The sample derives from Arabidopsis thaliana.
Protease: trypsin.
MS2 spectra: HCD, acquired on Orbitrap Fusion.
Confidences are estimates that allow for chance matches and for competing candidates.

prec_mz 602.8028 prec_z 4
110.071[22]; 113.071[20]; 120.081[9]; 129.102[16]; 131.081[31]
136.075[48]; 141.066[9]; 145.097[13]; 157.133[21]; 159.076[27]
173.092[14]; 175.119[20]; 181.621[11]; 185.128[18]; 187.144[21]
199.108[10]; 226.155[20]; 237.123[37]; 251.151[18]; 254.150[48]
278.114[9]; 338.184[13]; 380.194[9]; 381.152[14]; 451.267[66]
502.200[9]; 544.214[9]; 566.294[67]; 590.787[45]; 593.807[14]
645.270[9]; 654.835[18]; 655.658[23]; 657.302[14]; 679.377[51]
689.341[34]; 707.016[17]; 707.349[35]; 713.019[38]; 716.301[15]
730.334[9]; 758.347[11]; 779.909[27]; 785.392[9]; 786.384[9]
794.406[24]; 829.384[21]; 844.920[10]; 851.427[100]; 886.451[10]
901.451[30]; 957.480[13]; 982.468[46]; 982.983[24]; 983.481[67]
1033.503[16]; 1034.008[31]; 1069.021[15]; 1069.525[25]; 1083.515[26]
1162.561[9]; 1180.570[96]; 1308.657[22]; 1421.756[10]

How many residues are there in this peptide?
It has 21 residues.

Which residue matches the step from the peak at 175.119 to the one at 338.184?
The residue mass of tyrosine (Y) is 163.063, which matches the gap of 163.065.

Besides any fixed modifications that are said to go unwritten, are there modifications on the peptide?
No, none.

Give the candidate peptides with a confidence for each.
* GTIATYNEHLKPTMGDIDLYR 0.99

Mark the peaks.
y1 +R at 175.119 | y2 +Y at 338.184 | y3 +L at 451.267 | y4 +D at 566.294 | y5 +I at 679.377 | y6 +D at 794.406 | y7 +G at 851.427 | y8 +M at 982.468 | y9 +T at 1083.515 | y10 +P at 1180.570 | y10^2 at 590.787 | y11 +K at 1308.657 | y11^2 at 654.835 | y12 +L at 1421.756 | y13^2 +H at 779.909 | y15^2 +NE at 901.451 | y16^2 +Y at 982.983 | y16^3 at 655.658 | y17^2 +T at 1033.503 | y17^3 at 689.341 | y18^2 +A at 1069.021 | y18^3 at 713.019 | b2 +GT at 159.076 | y10-H2O at 1162.561 | b2-H2O at 141.066 | b3-H2O at 254.150 | a2 at 131.081 | int. AT-CO at 145.097 | int. IA-CO at 157.133 | int. AT at 173.092 | int. IA at 185.128 | int. PT at 199.108 | int. KP at 226.155 | int. HL at 251.151 | int. YN at 278.114 | int. EHL at 380.194 | int. NEH at 381.152 | int. PTMGD at 502.200 | int. YNEH at 544.214 | H immonium at 110.071 | Y immonium at 136.075 | y17^2 13C at 1034.008 | y18^2 13C at 1069.525

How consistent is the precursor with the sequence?
Calc. m/z 602.8033, error -0.9 ppm.

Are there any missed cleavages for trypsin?
None present.

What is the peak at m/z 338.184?
What appears at m/z 338.184 is y2, namely the last 2 residues (YR), charge 1+.